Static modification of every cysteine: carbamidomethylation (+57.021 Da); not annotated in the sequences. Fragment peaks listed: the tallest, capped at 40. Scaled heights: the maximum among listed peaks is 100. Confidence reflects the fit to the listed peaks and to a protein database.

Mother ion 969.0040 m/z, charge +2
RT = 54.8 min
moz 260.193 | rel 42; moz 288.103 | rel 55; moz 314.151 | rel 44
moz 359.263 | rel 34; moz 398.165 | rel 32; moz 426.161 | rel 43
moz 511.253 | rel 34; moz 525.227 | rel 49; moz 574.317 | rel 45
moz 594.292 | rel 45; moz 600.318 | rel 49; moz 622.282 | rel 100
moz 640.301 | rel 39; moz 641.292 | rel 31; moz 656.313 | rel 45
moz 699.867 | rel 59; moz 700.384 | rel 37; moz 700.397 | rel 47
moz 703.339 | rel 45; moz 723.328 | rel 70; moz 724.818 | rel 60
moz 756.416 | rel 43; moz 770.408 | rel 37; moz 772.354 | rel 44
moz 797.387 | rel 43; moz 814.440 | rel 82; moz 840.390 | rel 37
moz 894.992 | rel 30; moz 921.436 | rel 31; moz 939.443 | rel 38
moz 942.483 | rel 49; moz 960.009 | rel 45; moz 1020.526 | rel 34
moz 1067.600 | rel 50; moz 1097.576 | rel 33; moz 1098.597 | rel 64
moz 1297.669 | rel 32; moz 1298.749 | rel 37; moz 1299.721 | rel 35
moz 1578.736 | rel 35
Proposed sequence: FYDLTVTSAHDQSLVLK
Reliability: fair, 65%
Matched peaks:
mz,ion
260.193,y2
359.263,y3
398.165,a3
426.161,b3
622.282,b5-H2O
640.301,b5
699.867,y13++
724.818,b13-NH3++
756.416,y14++
840.390,b7
960.009,prec-H2O++
1097.576,y10
1578.736,b14

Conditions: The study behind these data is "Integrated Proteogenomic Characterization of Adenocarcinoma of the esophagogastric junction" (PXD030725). The biological source of the sample is Homo sapiens. Sample details: material: esophagogastric junction tissue. Proteolytic enzyme: trypsin. Spectra were acquired on autoflex.